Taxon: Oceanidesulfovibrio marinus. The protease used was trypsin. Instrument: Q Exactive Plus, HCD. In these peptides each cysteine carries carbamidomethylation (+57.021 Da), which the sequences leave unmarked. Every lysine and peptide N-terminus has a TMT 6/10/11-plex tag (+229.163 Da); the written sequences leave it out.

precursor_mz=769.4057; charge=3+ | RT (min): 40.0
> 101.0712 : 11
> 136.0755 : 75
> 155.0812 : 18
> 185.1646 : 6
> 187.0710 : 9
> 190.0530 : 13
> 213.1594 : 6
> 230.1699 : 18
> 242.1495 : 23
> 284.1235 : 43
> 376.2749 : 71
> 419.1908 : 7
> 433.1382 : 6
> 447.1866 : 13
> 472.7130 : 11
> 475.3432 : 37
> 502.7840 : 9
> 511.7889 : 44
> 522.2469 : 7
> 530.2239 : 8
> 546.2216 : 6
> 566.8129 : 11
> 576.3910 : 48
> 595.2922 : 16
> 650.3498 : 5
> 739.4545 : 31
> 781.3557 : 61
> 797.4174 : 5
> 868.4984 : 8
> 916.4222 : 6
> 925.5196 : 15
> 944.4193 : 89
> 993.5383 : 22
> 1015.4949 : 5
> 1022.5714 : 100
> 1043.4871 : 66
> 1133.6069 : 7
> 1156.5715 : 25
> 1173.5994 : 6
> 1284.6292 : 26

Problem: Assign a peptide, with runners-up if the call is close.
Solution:
1) YSDGEYVLQPGEYTVK, 99%

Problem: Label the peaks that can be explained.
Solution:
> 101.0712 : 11 imm. Q
> 136.0755 : 75 imm. Y
> 155.0812 : 18 int PG
> 185.1646 : 6 int VL-CO
> 187.0710 : 9 int GE
> 190.0530 : 13 ?
> 213.1594 : 6 int VL
> 230.1699 : 18 intact tag
> 242.1495 : 23 int LQ
> 284.1235 : 43 int PGE
> 376.2749 : 71 y1
> 419.1908 : 7 ?
> 433.1382 : 6 ?
> 447.1866 : 13 int PGEY
> 472.7130 : 11 ?
> 475.3432 : 37 y2
> 502.7840 : 9 y7-H2O²⁺
> 511.7889 : 44 y7²⁺
> 522.2469 : 7 ?
> 530.2239 : 8 ?
> 546.2216 : 6 ?
> 566.8129 : 11 y8-H2O²⁺
> 576.3910 : 48 y3
> 595.2922 : 16 b3
> 650.3498 : 5 ?
> 739.4545 : 31 y4
> 781.3557 : 61 b5
> 797.4174 : 5 ?
> 868.4984 : 8 y5
> 916.4222 : 6 a6
> 925.5196 : 15 y6
> 944.4193 : 89 b6
> 993.5383 : 22 ?
> 1015.4949 : 5 a7
> 1022.5714 : 100 y7
> 1043.4871 : 66 b7
> 1133.6069 : 7 y8-NH3
> 1156.5715 : 25 b8
> 1173.5994 : 6 ?
> 1284.6292 : 26 b9

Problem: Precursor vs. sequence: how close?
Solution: That is an error of +3.0 ppm, since the calculated m/z is 769.4034.

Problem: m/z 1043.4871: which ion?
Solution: m/z 1043.4871 = b7; the first 7 residues (YSDGEYV), charge 1+.

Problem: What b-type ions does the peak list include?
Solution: b3, b5, b6, b7, b8 and b9.

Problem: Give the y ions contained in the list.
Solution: y1, y2, y3, y4, y5, y6 and y7.